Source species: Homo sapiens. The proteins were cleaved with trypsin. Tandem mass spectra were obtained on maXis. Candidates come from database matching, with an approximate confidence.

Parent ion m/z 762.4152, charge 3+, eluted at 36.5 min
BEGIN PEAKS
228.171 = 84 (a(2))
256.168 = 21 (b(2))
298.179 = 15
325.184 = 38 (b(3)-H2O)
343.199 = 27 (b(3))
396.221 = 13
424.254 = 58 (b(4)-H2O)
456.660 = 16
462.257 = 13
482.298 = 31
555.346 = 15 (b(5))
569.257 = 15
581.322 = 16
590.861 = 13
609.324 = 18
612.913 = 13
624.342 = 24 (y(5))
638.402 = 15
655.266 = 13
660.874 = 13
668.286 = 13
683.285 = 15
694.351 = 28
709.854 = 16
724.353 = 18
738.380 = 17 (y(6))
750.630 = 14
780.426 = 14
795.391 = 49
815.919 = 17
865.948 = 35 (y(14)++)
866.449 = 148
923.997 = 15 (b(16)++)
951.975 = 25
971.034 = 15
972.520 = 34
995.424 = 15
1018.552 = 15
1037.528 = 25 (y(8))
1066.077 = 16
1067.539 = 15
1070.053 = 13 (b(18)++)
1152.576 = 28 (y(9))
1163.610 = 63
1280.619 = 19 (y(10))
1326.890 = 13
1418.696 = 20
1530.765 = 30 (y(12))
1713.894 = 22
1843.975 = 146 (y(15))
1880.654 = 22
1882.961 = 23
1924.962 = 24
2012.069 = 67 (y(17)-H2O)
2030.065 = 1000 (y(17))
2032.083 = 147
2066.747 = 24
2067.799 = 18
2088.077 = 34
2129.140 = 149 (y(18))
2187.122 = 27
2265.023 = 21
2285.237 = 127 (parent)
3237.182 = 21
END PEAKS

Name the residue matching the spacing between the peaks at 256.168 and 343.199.
Observed difference: 87.031. Matching residue: serine (S). Residue mass: 87.032.

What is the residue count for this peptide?
19 residues long.

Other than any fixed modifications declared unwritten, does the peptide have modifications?
Yes. To report: carbamidomethylation on the N-terminus.

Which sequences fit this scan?
[Carbamidomethyl]-VVSVLTVLHQDWLNGKEYK (probable)

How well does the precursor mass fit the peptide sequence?
The calculated m/z is 762.4145, so the error is +1.0 ppm.

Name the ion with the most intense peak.
m/z 2030.065 is y(17): the last 17 residues (SVLTVLHQDWLNGKEYK), charge 1+.